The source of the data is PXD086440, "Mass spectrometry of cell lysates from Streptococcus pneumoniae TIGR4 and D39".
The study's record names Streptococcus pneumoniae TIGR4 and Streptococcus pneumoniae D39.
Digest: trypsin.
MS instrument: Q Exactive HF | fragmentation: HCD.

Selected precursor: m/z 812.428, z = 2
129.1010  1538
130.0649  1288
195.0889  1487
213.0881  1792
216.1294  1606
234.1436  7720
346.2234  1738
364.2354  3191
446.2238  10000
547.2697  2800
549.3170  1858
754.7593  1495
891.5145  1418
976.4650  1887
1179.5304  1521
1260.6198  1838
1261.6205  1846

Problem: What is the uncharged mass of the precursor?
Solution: Neutral mass: 1622.841 Da; formula: (m/z − 1.00728) × 2.

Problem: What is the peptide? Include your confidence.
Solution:
1. LLHGQVATAWTPDSK (confidence 0.99)

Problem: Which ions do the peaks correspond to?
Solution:
| m/z | ion |
|---|---|
| 129.1010 | y1-18 |
| 195.0889 | internal HG |
| 213.0881 | internal PD |
| 234.1436 | y2 |
| 346.2234 | b3-18 |
| 364.2354 | b3 |
| 446.2238 | y4 |
| 547.2697 | y5 |
| 549.3170 | b5 |
| 891.5145 | b9 |
| 976.4650 | y9 |
| 1260.6198 | y12 |
| 1261.6205 | y12 13C |

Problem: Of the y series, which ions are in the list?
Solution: y2, y4, y5, y9 and y12.

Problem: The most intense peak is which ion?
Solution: The peak at m/z 446.2238 is the ion y4, which here means the last 4 residues (PDSK), charge 1+.

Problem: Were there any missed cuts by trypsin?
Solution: Zero.